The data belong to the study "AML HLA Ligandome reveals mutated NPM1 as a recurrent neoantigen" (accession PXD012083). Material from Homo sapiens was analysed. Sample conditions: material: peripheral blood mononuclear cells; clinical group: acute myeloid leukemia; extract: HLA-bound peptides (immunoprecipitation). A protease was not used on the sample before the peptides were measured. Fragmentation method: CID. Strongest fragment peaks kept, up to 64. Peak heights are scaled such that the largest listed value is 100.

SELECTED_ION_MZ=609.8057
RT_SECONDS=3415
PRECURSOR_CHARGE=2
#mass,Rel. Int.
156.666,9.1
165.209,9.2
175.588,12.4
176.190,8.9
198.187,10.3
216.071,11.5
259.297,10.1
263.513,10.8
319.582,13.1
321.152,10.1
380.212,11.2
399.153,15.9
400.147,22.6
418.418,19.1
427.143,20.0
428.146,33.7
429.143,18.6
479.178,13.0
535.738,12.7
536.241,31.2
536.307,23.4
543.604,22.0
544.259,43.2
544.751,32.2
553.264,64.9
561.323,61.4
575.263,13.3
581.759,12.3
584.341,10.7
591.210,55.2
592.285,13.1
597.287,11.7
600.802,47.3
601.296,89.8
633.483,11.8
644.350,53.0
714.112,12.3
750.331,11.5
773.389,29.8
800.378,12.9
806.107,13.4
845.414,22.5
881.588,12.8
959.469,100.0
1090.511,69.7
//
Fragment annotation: 544.259 b8++, 575.263 b4, 600.802 parent-H2O++, 601.296 parent-NH3++, 644.350 y5, 773.389 y6, 845.414 b6, 959.469 y7, 1090.511 y8
Best hit: KMWENRQNL
P(correct): 99%
Bonds covered: 6 of 8
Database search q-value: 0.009
Protein: Spectrin beta chain, non-erythrocytic 1 (SPTBN1, Q01082)
Location: 1156-1164